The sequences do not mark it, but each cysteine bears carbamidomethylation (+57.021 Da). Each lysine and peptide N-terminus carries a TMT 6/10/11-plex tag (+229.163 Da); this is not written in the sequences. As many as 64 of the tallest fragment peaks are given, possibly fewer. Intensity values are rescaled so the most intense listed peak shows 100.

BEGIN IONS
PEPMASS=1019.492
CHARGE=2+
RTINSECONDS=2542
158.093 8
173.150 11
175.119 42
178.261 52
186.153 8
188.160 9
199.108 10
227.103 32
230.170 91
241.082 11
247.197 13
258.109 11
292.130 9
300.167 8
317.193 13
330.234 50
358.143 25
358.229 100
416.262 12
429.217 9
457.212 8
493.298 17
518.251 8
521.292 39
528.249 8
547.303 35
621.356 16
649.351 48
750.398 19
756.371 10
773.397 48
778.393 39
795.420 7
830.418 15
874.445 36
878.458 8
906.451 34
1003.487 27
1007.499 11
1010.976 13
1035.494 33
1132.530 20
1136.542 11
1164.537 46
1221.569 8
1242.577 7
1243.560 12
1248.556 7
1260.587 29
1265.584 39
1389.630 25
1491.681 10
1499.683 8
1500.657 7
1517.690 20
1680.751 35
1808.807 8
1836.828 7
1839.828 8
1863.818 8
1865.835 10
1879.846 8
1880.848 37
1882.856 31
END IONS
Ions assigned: 175.119 y1, 317.193 y3, 416.262 y4, 547.303 y5, 773.397 y7, 874.445 y8, 1003.487 y9, 1132.530 y10, 1260.587 y11, 1389.630 y12, 1517.690 y13, 1680.751 y14, 358.229 b1, 521.292 b2, 649.351 b3, 778.393 b4, 906.451 b5, 1035.494 b6, 1164.537 b7, 1265.584 b8, 1491.681 b10, 158.093 y1-NH3, 300.167 y3-NH3, 756.371 y7-NH3, 429.217 y8-NH3(2+), 1242.577 y11-H2O, 1243.560 y11-NH3, 1499.683 y13-H2O, 1500.657 y13-NH3, 1248.556 b8-NH3, 330.234 a1, 493.298 a2, 621.356 a3, 750.398 a4, 878.458 a5, 1007.499 a6, 1136.542 a7, 1010.976 parent-NH3(2+), 199.108 int. TP, 227.103 int. PE, 258.109 int. QE, 292.130 int. YQ, 358.143 int. PEM, 457.212 int. PEMV, 528.249 int. PEMVA, 230.170 whole tag
Best candidate: QYQEQEETPEMVAAR (prob. 99%)
Mods: only the fixed ones
Elemental formula: C83[13C]4H137N22[15N]O31S
Bonds covered: 12 of 14
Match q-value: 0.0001
Neutral mass: 2036.969 Da
Order not shown by the fragments: P9-E10

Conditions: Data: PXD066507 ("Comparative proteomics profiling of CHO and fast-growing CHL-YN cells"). Species: Cricetulus griseus. Conditions of this sample: tmt channels: CHO-K1-IgG cells, CHL-YN-IgG cells, lung tissue (triplicates); fraction: 24. The proteins underwent trypsin digestion. Note that the data were acquired on Orbitrap Fusion Lumos with HCD fragmentation.